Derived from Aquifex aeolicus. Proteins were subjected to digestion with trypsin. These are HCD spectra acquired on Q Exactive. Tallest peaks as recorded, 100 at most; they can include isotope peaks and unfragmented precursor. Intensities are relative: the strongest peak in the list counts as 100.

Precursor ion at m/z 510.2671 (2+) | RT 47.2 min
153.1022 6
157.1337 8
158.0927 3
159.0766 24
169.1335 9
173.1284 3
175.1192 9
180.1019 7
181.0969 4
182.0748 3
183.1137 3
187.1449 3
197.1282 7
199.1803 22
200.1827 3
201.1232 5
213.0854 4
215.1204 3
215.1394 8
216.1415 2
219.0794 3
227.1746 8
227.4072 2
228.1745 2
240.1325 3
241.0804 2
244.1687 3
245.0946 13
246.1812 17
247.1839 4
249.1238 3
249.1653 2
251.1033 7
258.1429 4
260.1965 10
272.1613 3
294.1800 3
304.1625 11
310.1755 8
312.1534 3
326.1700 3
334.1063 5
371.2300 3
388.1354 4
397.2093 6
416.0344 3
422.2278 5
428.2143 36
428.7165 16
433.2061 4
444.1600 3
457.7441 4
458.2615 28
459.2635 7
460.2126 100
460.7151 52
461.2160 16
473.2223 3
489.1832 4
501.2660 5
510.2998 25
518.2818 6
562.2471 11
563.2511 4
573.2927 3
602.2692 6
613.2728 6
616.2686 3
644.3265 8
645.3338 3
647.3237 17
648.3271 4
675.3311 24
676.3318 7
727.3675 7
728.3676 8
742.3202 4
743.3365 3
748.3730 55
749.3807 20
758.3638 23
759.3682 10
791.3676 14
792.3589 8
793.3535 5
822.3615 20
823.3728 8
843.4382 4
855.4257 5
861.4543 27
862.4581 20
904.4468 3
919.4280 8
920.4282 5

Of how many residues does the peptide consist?
Number of residues: 9.

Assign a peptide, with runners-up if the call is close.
{"SALTEEELK": "99%"}

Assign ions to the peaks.
m/z 159.0766: b2
m/z 244.1687: a3
m/z 260.1965: y2
m/z 272.1613: b3
m/z 371.2300: y3-18
m/z 388.1354: int. EEE
m/z 422.2278: y7-18^2
m/z 457.7441: y8-18^2
m/z 473.2223: int. LTEE
m/z 489.1832: int. TEEE
m/z 501.2660: precursor-18^2
m/z 518.2818: y4
m/z 647.3237: y5
m/z 648.3271: y5 M+1
m/z 742.3202: b7-18
m/z 748.3730: y6
m/z 749.3807: y6 M+1
m/z 843.4382: y7-18
m/z 861.4543: y7
m/z 862.4581: y7 M+1

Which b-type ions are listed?
b2 and b3.

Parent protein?
Alanine--tRNA ligase (alaS, O67323), residues 597 to 605.

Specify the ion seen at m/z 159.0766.
Ion: b2. m/z: 159.0766. Corresponds to the first 2 residues (SA), charge 1+.